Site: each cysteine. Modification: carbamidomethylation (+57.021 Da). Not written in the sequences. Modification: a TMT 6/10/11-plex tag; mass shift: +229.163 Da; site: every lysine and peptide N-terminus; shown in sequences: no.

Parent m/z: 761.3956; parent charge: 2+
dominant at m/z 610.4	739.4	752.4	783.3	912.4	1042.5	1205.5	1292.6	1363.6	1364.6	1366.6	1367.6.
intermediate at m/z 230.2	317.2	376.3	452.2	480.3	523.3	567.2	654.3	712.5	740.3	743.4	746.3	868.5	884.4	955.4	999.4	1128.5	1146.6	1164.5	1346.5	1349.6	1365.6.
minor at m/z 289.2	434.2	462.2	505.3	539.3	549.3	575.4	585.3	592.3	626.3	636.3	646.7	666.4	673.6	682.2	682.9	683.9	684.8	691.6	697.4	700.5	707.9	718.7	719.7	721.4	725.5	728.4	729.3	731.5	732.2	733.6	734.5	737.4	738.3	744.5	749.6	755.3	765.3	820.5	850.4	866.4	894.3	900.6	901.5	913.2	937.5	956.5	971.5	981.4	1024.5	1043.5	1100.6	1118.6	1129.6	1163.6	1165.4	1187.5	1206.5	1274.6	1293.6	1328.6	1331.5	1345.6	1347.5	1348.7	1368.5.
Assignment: SYSSEESFK - confident, 99%
Modifications: only the fixed ones; Molecular formula: C62[13C]8H106N12[15N]2O23; Calculated monoisotopic mass: 1520.7764 Da; Backbone bonds with an ion: 8 of 8; Protein: Zinc finger protein 408 (ZNF408, Q9H9D4); Observed mass: 1520.777 Da; Order not fixed by the main ion series: none
What each peak is:
289.2 a1
317.2 b1
376.3 y1
452.2 a2
462.2 b2-H2O
480.3 b2
505.3 y2-H2O
523.3 y2
539.3 a3
549.3 b3-H2O
567.2 b3
592.3 y3-H2O
610.4 y3
626.3 a4
636.3 b4-H2O
654.3 b4
721.4 y4-H2O
739.4 y4
740.3 y4 iso1
752.4 prec-H2O 2+
755.3 a5
765.3 b5-H2O
783.3 b5
850.4 y5-H2O
868.5 y5
884.4 a6
894.3 b6-H2O
912.4 b6
913.2 b6 iso1
937.5 y6-H2O
955.4 y6
956.5 y6 iso1
971.5 a7
981.4 b7-H2O
999.4 b7
1024.5 y7-H2O
1042.5 y7
1043.5 y7 iso1
1118.6 a8
1128.5 b8-H2O
1129.6 b8-H2O iso1
1146.6 b8
1187.5 y8-H2O
1205.5 y8
1206.5 y8 iso1

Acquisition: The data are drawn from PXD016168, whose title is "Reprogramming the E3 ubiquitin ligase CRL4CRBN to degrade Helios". In terms of species, the sample is from Homo sapiens. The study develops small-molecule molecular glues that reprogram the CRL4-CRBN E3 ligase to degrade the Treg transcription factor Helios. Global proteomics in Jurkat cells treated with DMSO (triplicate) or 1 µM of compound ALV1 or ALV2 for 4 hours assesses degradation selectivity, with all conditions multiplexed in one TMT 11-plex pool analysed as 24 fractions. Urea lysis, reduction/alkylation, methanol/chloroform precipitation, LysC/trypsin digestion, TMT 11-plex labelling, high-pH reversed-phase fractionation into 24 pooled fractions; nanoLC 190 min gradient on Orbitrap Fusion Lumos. Sample details: run type: fraction series; strain: Jurkat; material: cells; health: T-cell acute lymphoblastic leukemia cell line; time: 4 hours; tmt channels: vehicle (DMSO) x3, ALV1 1 µM, ALV2 1 µM; fraction: 5. The sample was digested using trypsin. These are CID spectra acquired on Orbitrap Fusion Lumos. Expect fragment mass errors of up to 0.5 m/z.